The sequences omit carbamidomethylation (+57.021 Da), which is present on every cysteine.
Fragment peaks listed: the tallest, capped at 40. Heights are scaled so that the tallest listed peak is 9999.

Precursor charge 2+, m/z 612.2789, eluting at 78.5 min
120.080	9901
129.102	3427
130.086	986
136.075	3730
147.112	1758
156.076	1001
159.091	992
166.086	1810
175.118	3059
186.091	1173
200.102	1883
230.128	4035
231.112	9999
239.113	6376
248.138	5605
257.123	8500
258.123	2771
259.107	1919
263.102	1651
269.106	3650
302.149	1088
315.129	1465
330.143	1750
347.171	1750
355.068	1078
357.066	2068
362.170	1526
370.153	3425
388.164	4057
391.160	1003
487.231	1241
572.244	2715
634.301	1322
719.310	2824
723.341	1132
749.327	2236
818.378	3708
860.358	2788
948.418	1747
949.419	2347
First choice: QFAQDFVMHT 0.99
PTMs: none
Chemical formula: C55H78N14O16S
Error: -0.7 ppm
Share of listed intensity explained: 68%
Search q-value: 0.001
Protein match: Protein arginine N-methyltransferase 3 (PRMT3, O60678)
Order not shown by the fragments: Q1-F2, H9-T10
Matched peaks: 120.080 = Imm-F; 200.102 = int. AQ; 239.113 = y2-H2O; 248.138 = a2; 257.123 = y2; 258.123 = b2-H2O; 259.107 = b2-NH3; 263.102 = int. DF; 269.106 = int. MH; 315.129 = int. AQD; 330.143 = b3-NH3; 347.171 = b3; 362.170 = int. DFV; 370.153 = y3-H2O; 388.164 = y3; 391.160 = int. QDF; 487.231 = y4; 572.244 = b5-H2O; 634.301 = y5; 719.310 = b6-H2O; 749.327 = y6; 818.378 = b7-H2O; 860.358 = y7-NH3; 948.418 = y8; 949.419 = b8-H2O

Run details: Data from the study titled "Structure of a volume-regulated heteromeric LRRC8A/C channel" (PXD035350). Species listed for the study: Homo sapiens and Mus musculus. Protease for the digest: trypsin. Mass spectrometer used: Orbitrap Exploris 480.